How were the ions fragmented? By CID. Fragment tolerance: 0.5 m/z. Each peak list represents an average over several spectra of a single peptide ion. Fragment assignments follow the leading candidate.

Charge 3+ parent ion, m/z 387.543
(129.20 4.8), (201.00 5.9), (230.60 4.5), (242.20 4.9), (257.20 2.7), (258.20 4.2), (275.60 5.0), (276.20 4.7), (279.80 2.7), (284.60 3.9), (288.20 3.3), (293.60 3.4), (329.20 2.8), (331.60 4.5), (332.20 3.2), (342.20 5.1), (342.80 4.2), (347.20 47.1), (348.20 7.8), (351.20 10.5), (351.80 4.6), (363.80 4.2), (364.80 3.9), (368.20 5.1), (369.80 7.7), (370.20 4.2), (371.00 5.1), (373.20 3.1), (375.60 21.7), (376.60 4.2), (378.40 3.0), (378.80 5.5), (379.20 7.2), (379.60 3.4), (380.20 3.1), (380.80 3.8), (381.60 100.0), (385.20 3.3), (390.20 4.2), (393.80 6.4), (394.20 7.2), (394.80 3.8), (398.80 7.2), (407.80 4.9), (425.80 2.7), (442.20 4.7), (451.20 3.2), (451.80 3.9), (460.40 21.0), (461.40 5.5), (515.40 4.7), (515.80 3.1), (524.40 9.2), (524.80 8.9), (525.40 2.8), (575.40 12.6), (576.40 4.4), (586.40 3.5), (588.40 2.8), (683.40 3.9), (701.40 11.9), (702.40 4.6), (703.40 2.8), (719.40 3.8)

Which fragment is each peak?
m/z 276.20: y2
m/z 347.20: y3
m/z 575.40: y5
m/z 719.40: y7
m/z 524.40: y10++
m/z 242.20: b2
m/z 586.40: b6
m/z 701.40: b7
m/z 258.20: y2-H2O
m/z 329.20: y3-H2O
m/z 351.20: b7++ or y7-H2O++
m/z 460.40: y4 or y9++
m/z 381.60: p-H2O+++
m/z 576.40: y5 isotope

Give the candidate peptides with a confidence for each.
1) LKAEGSDLAEK (99%)

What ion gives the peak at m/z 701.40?
The ion observed at m/z 701.40 is b7. It represents the first 7 residues (LKAEGSD), charge 1+.

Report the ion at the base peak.
The peak at m/z 381.60 is the ion p-H2O+++, which here means the whole peptide after loss of water.

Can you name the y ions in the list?
y2, y3, y5, y7 and y10.